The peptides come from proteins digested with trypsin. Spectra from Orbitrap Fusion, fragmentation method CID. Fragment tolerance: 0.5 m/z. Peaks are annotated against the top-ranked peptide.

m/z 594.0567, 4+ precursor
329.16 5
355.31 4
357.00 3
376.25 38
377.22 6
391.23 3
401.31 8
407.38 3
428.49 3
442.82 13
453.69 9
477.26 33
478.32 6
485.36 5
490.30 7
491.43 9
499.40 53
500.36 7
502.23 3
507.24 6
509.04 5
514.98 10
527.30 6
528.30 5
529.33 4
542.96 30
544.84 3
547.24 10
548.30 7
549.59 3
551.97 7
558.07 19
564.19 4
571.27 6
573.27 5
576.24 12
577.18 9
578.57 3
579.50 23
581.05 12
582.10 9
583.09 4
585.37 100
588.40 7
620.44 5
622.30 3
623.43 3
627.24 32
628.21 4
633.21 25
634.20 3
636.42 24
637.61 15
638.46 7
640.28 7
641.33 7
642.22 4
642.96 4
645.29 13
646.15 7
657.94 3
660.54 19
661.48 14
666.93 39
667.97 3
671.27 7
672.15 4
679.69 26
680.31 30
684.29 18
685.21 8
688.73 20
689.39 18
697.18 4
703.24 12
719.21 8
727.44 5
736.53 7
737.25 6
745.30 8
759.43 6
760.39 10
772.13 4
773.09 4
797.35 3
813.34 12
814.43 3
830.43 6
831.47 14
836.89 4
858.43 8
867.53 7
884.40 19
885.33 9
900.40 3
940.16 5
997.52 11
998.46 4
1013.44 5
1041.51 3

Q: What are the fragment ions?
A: y(1) (376.25); y(2) (477.26); y(3) (640.28); y(4) (727.44); y(9)++ (645.29); y(10)++ (688.73); y(11)++ (745.30); b(5) (571.27); b(6) (684.29); b(7) (813.34); b(8) (884.40); b(9) (997.52); b(9)++ (499.40); b(10)++ (542.96); y(3)-H2O (622.30); y(9)-H2O++ (636.42); b(16)-H2O++ (858.43); y(1) iso1 (377.22); y(2) iso1 (478.32); b(6) iso1 (685.21); b(7) iso1 (814.43); b(8) iso1 (885.33); b(9) iso1 (998.46)

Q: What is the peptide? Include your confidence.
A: VTEQLIEAISNGDFESYTK(+229.16)
Match probability: 99%